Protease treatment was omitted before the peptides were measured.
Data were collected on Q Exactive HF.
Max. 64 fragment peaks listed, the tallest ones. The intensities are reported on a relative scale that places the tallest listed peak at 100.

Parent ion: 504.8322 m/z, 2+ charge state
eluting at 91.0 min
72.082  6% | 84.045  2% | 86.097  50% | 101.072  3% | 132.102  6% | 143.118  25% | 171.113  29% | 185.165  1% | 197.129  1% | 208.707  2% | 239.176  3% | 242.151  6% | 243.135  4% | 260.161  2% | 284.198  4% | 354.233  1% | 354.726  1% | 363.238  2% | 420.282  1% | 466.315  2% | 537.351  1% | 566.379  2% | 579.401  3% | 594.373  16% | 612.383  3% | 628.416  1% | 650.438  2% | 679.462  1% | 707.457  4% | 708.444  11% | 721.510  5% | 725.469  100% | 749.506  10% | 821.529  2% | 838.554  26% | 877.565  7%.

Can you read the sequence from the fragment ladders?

The precursor sits at m/z 504.8322 with charge 2+, so the neutral mass is 1007.650 Da.

y series, read from the C-terminus, beginning at water plus a proton (19.018):
y1 132.102: +113.084 = L/I
y2 260.161: +128.059 = Q
y ion 628.416: +368.255 = a gap that this step does not resolve
y ion 725.469: +97.053 = P
y ion 838.554: +113.085 = L/I
MH+ minus the last y ion: 170.10 = a mass that would fit A + V, or G + L/I

b fragments, read from the N-terminus, starting with one proton (1.007):
b2 171.113: +170.106 = a mass that would fit A + V, or G + L/I
b3 284.198: +113.085 = L/I
b5 537.351: +253.153 = a mass that would fit P + R
b6 650.438: +113.087 = L/I
b7 749.506: +99.068 = V
b8 877.565: +128.059 = Q
MH+ minus water minus the last b ion: 113.08 = L/I

Across the two ladders, b 537.351 to the complement of y 628.416: 156.10 = R

From these steps alone: <gap 170.106>LPRLVQL. L is written for L/I.

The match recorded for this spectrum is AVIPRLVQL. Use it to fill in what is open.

170.106: AV, 170.106 by calculation
The peptide's calculated mass is 1007.649 Da.

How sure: firm
Ion assignments:
| m/z | ion |
|---|---|
| 725.469 | y6 |
| 86.097 | immonium L/I |
| 171.113 | b2 |
| 838.554 | y7 |
| 143.118 | a2 |
| 594.373 | internal PRLVQ |
| 708.444 | y6-NH3 |
| 749.506 | b7 |
| 877.565 | b8 |
| 72.082 | immonium V |
| 132.102 | y1 |
| 242.151 | y2-H2O |
| 721.510 | a7 |
| 284.198 | b3 |
| 243.135 | y2-NH3 |
| 101.072 | immonium Q |
| 650.438 | b6 |
| 363.238 | y6²⁺ |
| 466.315 | internal VIPR |
| 821.529 | y7-NH3 |
| 260.161 | y2 |
| 84.045 | immonium Q-NH3 |
| 628.416 | y5 |
| 354.726 | y6-NH3²⁺ |
| 537.351 | b5 |